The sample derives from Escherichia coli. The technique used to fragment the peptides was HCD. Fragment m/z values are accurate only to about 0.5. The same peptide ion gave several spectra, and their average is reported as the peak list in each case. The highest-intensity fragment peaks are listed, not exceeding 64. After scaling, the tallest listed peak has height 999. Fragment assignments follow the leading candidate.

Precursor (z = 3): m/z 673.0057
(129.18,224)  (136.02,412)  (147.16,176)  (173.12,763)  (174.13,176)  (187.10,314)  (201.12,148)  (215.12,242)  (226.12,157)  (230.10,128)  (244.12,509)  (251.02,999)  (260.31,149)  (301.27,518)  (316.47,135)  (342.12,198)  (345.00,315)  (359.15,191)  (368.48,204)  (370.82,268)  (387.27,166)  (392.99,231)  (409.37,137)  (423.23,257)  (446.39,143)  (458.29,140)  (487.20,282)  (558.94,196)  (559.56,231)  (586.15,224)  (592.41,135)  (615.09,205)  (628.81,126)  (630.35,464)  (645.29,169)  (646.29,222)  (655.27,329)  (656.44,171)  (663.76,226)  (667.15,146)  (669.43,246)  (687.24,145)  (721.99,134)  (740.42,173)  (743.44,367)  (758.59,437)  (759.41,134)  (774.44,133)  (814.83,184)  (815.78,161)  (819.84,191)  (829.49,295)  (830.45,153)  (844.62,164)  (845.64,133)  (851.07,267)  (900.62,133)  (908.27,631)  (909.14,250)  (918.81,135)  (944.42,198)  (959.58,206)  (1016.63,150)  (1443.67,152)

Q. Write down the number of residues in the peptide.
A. The peptide is 18 residues long.

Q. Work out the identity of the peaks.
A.
129.18  y_1-H2O
136.02  Y immonium
147.16  y_1
173.12  y_3 2+
226.12  y_2-H2O
244.12  y_2
301.27  b_2
345.00  y_3
446.39  y_4
487.20  b_3
559.56  y_5
628.81  b_11-H2O 2+
630.35  y_6
667.15  prec-H2O 3+
687.24  b_5
740.42  b_6-H2O
743.44  y_7
758.59  b_6
759.41  b_6 isotope
829.49  b_7
830.45  b_7 isotope
844.62  y_8
944.42  b_8
959.58  y_9

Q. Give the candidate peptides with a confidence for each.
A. {"HYWVTAADNDTLAITTPK": "secure"}

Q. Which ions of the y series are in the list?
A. y1, y2, y3, y4, y5, y6, y7, y8 and y9.

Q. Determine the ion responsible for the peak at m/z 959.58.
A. It is y_9 at m/z 959.58: the last 9 residues (DTLAITTPK), charge 1+.